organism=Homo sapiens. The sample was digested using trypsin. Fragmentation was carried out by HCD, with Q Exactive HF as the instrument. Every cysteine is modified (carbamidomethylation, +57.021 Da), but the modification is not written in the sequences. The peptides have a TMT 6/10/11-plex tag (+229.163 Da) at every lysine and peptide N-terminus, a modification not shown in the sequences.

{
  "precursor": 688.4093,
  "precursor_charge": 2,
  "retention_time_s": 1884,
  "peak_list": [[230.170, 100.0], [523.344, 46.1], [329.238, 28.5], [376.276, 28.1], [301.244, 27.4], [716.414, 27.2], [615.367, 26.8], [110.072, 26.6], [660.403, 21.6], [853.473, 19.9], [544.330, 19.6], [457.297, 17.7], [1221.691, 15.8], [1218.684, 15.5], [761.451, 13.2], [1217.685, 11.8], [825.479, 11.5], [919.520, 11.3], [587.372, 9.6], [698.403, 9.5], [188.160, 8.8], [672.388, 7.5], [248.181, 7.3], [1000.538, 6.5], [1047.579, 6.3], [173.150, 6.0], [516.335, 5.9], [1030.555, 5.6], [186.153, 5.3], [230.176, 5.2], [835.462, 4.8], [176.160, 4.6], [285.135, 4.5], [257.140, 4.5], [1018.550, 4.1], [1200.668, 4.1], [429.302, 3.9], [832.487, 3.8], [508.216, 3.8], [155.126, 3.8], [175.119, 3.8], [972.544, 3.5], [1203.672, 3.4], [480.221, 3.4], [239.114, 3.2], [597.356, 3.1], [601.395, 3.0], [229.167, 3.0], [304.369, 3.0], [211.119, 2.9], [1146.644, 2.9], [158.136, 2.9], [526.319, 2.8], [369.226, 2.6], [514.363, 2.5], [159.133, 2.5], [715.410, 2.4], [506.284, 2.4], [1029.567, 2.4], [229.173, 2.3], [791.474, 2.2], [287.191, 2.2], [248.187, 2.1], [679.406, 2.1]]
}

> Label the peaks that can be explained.
  110.072 Imm-H
  211.119 int TH-CO
  230.170 whole tag
  239.114 int TH
  257.140 int HF-CO
  285.135 int HF
  301.244 a1
  329.238 b1
  376.276 y1
  429.302 a2
  457.297 b2
  516.335 a3
  523.344 y2
  526.319 b3-H2O
  544.330 b3
  587.372 a4
  597.356 b4-H2O
  615.367 b4
  660.403 y3
  679.406 p-H2O²⁺
  698.403 b5-H2O
  716.414 b5
  761.451 y4
  825.479 a6
  832.487 y5
  835.462 b6-H2O
  853.473 b6
  919.520 y6
  972.544 a7
  1000.538 b7
  1029.567 y7-H2O
  1030.555 y7-NH3
  1047.579 y7

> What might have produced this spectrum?
VQSATHFK
ID confidence: near certain

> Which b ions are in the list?
b1, b2, b3, b4, b5, b6 and b7.